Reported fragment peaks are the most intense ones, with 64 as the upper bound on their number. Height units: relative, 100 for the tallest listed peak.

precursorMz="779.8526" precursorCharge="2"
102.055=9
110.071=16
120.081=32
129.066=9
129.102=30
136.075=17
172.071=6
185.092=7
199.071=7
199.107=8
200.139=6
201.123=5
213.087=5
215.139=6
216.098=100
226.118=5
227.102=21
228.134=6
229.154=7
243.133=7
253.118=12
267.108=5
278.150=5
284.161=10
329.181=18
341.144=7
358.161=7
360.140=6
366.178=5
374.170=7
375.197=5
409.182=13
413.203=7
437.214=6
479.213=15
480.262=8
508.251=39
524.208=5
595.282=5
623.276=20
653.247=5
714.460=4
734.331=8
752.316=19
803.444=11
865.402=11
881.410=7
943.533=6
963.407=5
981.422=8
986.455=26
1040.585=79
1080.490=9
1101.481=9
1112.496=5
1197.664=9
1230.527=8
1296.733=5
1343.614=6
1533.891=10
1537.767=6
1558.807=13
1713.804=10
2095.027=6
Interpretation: TNIEDPSSHVPEFS (firm)
Molecular formula: C67H99N17O26
Calculated mass: 1557.6947 Da
Matched intensity: 44%
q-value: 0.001
Neutral mass: 1557.691 Da
Peak identities: y2 253.118, y4 479.213, y9 986.455, y10 1101.481, y11 1230.527, y12 1343.614, b2 216.098, b3 329.181, b9 981.422, b10 1080.490, b2-NH3 199.071, b9-H2O 963.407, IED internal 358.161, PEF internal 374.170, PSSH internal 409.182, PSSHV internal 508.251, immonium E 102.055, immonium H 110.071, immonium F 120.081

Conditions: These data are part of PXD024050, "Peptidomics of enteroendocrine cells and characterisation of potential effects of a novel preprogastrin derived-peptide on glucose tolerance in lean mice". Sample organism: Mus musculus. Digestion: none; peptides measured without protease treatment. Analysis was carried out on Q Exactive.